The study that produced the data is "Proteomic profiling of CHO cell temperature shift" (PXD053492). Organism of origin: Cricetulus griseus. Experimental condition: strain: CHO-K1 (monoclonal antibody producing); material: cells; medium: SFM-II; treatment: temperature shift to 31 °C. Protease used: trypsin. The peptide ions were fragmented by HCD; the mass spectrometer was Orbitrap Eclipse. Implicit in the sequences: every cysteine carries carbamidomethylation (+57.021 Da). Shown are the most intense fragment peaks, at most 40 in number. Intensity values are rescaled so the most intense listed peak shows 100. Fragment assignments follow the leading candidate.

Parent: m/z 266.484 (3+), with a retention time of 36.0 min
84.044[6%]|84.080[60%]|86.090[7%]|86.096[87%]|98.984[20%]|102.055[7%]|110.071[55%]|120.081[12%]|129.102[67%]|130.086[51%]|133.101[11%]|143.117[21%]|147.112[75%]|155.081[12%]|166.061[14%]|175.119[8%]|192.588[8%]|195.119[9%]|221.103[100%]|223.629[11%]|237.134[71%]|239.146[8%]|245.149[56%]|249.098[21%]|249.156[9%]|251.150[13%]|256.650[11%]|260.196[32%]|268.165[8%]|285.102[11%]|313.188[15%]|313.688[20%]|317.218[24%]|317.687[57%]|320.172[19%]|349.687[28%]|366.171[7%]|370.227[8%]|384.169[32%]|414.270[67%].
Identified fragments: 147.112 y1 +K, 260.196 y2 +L, 317.218 y3 +G, 414.270 y4 +P, 349.687 y6(2+) +HM[+15.9949], 237.134 b2 +VH, 384.169 b3 +M[+15.9949], 192.588 b3(2+), 129.102 y1-H2O, 130.086 y1-NH3, 317.687 y6-CH4SO(2+), 320.172 b3-CH4SO, 245.149 parent-CH4SO(3+), 155.081 int PG, 268.165 int PGL, 285.102 int HM[+15.9949], 84.080 immonium K-NH3, 86.096 immonium L/I, 110.071 immonium H
Interpretation: VHM[+15.9949]PGLK (fairly confident, 90%)
PTMs: oxidation on M3 | Formula: C35H60N10O9S | Theoretical neutral mass: 796.4265 Da | Intensity explained: 71% | Bond coverage: 6 of 6 | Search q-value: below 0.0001 | Source protein: Protein AHNAK2 isoform X2 (Ahnak2, A0A9J7FZR3) | Order taken from the database: none